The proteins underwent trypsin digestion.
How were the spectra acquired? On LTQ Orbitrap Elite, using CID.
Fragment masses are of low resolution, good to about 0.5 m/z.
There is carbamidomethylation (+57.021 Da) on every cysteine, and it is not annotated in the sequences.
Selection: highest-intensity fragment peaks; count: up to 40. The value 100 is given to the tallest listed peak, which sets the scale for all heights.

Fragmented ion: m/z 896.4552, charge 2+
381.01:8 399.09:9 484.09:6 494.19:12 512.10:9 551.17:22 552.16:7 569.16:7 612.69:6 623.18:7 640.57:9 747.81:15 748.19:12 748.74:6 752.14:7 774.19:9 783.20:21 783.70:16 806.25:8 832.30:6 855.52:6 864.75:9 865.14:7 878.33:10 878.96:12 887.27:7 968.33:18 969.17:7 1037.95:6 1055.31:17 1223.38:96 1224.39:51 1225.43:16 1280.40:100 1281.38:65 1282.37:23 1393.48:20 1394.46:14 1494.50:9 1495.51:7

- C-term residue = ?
  It is lysine (K).

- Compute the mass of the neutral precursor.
  A neutral mass of 1790.896 Da follows from (m/z − 1.00728) × 2.

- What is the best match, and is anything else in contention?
  ILATLGPASSEESM(ox)IEK [99%]

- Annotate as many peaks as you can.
  y5: 623.18
y6: 752.14
y8: 968.33
y9: 1055.31
y11: 1223.38
y11 2+: 612.69
y12: 1280.40
y12 2+: 640.57
y13: 1393.48
y14: 1494.50
y14 2+: 747.81
y15 2+: 783.20
b4: 399.09
b5: 512.10
b6: 569.16
y15-H2O 2+: 774.19
b4-H2O: 381.01
b5-H2O: 494.19
b6-H2O: 551.17
b9-H2O: 806.25
prec-H2O 2+: 887.27
y8 M+1: 969.17
y11 M+1: 1224.39
y12 M+1: 1281.38
y13 M+1: 1394.46
y14 M+1: 1495.51